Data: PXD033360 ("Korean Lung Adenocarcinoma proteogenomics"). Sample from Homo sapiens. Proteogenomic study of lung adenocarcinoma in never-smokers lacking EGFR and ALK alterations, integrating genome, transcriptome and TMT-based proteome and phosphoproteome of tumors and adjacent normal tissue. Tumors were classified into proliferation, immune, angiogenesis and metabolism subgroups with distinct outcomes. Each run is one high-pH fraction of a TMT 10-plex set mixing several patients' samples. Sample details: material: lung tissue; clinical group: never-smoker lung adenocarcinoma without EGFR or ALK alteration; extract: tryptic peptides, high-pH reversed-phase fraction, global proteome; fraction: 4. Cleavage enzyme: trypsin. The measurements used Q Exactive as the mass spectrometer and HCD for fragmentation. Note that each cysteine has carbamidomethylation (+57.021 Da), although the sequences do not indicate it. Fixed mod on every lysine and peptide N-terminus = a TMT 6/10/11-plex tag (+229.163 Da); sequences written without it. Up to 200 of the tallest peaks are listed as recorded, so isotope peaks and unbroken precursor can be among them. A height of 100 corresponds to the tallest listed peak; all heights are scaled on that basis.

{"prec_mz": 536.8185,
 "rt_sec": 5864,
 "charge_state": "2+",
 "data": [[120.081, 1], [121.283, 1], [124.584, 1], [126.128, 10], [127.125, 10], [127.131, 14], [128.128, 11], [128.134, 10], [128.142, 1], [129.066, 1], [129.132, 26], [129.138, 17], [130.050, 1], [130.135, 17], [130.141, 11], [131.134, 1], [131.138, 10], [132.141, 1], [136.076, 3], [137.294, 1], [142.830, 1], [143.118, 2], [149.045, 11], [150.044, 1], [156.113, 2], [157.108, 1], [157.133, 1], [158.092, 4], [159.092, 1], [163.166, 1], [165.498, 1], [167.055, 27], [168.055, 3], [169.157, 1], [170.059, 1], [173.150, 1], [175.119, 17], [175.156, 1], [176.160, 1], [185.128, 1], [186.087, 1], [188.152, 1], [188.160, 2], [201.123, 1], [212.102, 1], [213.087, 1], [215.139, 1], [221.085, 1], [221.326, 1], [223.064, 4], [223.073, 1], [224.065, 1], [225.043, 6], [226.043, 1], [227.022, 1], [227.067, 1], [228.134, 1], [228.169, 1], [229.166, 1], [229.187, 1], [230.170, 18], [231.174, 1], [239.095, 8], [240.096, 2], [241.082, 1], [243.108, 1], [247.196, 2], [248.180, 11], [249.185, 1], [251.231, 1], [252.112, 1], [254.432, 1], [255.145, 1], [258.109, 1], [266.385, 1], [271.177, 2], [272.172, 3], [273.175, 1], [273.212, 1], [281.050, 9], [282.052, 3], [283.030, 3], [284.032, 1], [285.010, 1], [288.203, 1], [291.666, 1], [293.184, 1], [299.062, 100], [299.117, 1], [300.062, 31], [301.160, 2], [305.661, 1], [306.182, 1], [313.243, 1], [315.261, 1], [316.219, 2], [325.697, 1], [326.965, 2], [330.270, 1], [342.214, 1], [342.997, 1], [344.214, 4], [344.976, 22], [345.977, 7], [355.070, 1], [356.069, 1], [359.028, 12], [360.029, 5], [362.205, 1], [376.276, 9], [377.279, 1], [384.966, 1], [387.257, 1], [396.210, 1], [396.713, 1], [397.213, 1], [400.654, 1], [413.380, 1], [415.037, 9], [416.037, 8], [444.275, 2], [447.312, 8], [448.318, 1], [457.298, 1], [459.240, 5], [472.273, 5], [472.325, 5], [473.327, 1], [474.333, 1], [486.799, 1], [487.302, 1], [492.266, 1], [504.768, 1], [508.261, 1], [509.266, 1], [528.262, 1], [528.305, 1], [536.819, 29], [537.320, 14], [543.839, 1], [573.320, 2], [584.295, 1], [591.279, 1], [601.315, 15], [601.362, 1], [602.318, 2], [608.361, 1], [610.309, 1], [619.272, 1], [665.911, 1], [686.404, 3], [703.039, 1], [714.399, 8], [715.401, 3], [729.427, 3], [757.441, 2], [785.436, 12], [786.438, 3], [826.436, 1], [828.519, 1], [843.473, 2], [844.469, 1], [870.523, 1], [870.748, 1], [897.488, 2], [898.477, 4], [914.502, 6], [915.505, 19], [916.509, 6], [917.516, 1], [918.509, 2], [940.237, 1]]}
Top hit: NQELALR (0.99)
PTMs: only the fixed ones; Molecular formula: C43[13C]4H82N13[15N]O14; Precursor error: -1.4 ppm; Share of listed intensity explained: 42%; Backbone bonds with an ion: 6 of 6; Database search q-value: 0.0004; Organism: Homo sapiens; Observed mass: 1071.622 Da; Order not shown by the fragments: none
Fragment assignments: 175.119 -> y1, 288.203 -> y2, 472.325 -> y4, 601.362 -> y5, 729.427 -> y6, 344.214 -> b1, 472.273 -> b2, 601.315 -> b3, 714.399 -> b4, 785.436 -> b5, 157.108 -> y1-H2O, 158.092 -> y1-NH3, 271.177 -> y2-NH3, 342.214 -> y3-NH3, 316.219 -> a1, 444.275 -> a2, 573.320 -> a3, 686.404 -> a4, 757.441 -> a5, 528.305 -> parent-NH3 2+, 536.819 -> parent 2+, 230.170 -> cleaved tag, 126.128 -> reporter, 127.125 -> reporter, 127.131 -> reporter, 128.128 -> reporter, 128.134 -> reporter, 128.142 -> reporter, 129.132 -> reporter, 129.138 -> reporter, 130.135 -> reporter, 130.141 -> reporter, 131.134 -> reporter, 131.138 -> reporter, 132.141 -> reporter isotope, 231.174 -> cleaved tag isotope, 473.327 -> y4 isotope, 474.333 -> y4 2nd isotope, 537.320 -> parent 2+ isotope, 602.318 -> b3 isotope, 715.401 -> b4 isotope, 786.438 -> b5 isotope